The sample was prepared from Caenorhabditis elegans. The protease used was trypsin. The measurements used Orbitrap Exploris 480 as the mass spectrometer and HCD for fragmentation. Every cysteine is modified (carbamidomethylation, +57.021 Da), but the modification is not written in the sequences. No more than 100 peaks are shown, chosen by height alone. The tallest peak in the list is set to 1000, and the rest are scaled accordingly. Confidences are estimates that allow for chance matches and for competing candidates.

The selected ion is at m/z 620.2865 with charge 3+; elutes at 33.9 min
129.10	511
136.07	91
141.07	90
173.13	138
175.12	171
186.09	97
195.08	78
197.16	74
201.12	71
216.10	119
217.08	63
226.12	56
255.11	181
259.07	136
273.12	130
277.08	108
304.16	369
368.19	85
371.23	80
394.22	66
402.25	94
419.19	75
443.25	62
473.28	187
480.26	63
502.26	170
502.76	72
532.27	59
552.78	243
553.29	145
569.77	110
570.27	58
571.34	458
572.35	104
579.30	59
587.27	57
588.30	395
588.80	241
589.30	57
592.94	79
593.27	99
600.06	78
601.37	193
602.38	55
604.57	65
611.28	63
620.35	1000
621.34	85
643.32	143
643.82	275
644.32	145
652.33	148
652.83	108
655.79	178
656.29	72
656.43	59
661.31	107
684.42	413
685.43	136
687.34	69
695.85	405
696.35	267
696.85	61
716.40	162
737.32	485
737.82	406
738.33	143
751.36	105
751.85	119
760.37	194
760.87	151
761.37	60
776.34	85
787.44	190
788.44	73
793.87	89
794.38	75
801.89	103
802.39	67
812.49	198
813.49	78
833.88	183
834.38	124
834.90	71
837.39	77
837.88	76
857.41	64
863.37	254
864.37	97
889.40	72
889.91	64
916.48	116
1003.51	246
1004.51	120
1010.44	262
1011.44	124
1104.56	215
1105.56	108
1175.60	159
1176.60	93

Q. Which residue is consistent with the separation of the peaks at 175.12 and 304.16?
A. The difference is 129.04, which corresponds to glutamate (E), residue mass 129.04.

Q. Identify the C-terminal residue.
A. Arginine (R).

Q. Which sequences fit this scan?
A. GGASIYGDKFSDEIDER
Probability: 99%

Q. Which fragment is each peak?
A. immonium Y (136.07) | y1 (175.12) | b3 (186.09) | int. GAS (216.10) | b4-18 (255.11) | b4 (273.12) | y2 (304.16) | b5-18 (368.19) | y3 (419.19) | y4 (532.27) | y9^2 (569.77) | y11^2 (655.79) | y11^2 M+1 (656.29) | y5 (661.31) | y12^2 (737.32) | y12^2 M+1 (737.82) | y12^2 M+2 (738.33) | y6 (776.34) | y14^2 (837.39) | y14^2 M+1 (837.88) | y7 (863.37) | y7 M+1 (864.37) | y8 (1010.44) | y8 M+1 (1011.44)

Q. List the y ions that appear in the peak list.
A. y1, y2, y3, y4, y5, y6, y7, y8, y9, y11, y12 and y14.

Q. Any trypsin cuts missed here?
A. Yes, 1: after K9.

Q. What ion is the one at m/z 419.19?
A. Assignment for m/z 419.19: y3, i.e. the last 3 residues (DER), charge 1+.

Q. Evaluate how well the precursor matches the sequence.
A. Theoretical m/z 620.2866; mass error -0.2 ppm.